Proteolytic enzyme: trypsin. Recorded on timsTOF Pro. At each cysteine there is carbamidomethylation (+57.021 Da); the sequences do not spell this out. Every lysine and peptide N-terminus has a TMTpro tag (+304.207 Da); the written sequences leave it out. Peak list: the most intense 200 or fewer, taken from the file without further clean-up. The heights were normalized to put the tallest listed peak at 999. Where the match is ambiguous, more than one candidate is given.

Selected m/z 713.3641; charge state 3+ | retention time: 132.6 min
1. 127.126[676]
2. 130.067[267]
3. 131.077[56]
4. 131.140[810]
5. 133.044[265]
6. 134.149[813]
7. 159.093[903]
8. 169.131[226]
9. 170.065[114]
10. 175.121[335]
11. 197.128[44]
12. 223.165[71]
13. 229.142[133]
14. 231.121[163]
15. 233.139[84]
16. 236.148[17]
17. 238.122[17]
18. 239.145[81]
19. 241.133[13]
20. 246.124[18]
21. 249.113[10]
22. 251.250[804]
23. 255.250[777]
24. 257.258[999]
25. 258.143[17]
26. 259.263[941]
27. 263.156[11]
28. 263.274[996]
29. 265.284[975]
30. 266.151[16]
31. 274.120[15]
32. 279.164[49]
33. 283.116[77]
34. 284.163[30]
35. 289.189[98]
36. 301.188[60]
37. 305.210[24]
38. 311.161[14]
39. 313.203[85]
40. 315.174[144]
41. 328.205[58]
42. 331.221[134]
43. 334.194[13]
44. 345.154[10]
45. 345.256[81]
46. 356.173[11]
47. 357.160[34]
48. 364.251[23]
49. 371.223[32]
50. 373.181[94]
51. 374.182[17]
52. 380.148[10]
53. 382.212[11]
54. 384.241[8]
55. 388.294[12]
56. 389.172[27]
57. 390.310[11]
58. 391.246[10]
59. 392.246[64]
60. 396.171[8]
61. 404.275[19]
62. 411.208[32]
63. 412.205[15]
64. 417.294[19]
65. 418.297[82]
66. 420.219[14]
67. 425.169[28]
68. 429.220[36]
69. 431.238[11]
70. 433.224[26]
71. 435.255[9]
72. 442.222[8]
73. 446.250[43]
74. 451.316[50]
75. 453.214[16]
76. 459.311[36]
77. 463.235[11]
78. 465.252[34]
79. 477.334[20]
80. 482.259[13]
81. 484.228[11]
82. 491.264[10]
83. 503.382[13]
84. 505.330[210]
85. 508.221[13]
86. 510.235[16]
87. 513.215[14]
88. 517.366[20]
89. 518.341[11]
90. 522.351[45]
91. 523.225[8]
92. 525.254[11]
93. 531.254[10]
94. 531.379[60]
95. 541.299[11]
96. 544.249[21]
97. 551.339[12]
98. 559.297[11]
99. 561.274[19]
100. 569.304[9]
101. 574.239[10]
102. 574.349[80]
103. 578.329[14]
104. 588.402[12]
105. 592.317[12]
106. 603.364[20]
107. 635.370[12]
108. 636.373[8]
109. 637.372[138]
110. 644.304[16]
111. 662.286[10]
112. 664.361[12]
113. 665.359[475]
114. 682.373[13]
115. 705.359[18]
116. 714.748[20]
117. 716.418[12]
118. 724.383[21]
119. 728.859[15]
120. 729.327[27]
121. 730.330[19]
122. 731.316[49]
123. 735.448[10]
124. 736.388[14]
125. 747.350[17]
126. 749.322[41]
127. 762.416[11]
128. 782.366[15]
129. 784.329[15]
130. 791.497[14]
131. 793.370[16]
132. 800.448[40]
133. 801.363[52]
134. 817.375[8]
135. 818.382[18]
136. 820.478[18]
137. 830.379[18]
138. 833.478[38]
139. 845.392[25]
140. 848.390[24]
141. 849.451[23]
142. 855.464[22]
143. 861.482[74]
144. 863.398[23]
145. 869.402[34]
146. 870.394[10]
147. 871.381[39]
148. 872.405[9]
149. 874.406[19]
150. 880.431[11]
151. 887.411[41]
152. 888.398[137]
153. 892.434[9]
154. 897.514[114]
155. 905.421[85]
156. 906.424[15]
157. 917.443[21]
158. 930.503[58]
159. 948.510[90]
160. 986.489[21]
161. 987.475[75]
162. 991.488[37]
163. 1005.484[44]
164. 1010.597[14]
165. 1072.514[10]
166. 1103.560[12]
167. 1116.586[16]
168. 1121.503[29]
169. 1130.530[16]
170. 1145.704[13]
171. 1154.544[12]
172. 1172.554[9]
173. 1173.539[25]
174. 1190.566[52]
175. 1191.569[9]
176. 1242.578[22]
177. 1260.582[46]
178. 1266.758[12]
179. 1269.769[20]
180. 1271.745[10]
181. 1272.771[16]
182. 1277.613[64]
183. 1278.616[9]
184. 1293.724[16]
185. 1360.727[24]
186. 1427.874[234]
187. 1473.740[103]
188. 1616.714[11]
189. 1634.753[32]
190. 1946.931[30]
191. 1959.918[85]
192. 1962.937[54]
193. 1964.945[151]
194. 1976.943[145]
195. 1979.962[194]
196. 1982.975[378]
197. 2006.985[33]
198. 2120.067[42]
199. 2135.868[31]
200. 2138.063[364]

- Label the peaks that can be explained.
  159.09 immonium W, 134.15 reporter ion, 131.14 reporter ion, 127.13 reporter ion, 665.36 b3, 2138.06 precursor, 175.12 y1, 133.04 immonium C(cam), 505.33 b2, 637.37 a3, 888.40 y7-NH3, 331.22 y2, 1473.74 y12, 948.51 b6, 905.42 y7, 987.48 y8-NH3, 861.48 b5, 1277.61 y10, 392.25 b1, 930.50 b6-H2O, 1190.57 y9, 801.36 y6-NH3, 1260.58 y10-NH3, 446.25 y3, 887.41 y7-H2O, 429.22 y3-NH3, 357.16 internal CPV, 1946.93 b14-NH3, 1173.54 y9-NH3, 364.25 a1, 544.25 y4-NH3, 986.49 y8-H2O, 477.33 a2, 561.27 y4, 818.38 y6, 747.35 y5, 258.14 internal VSA, 1116.59 b7-H2O, 453.21 y7^2+, 906.42 y7 iso1, 728.86 y12-NH3^2+, 1616.71 y13-NH3, 762.42 b4, 345.15 internal SAW, 1172.55 y9-H2O, 1191.57 y9 iso1, 1278.62 y10 iso1, 569.30 internal PVSWV, 817.38 y13^2+

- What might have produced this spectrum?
  #1 SLCPVSWVSAWDDRR: secure, 99%

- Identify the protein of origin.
  Cytochrome c oxidase subunit (A0A8C2QIW9), residues 64 to 78 (other genes whose proteins hold it: 1).

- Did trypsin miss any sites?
  1 missed: after R14.

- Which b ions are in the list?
  b1, b2, b3, b4, b5 and b6.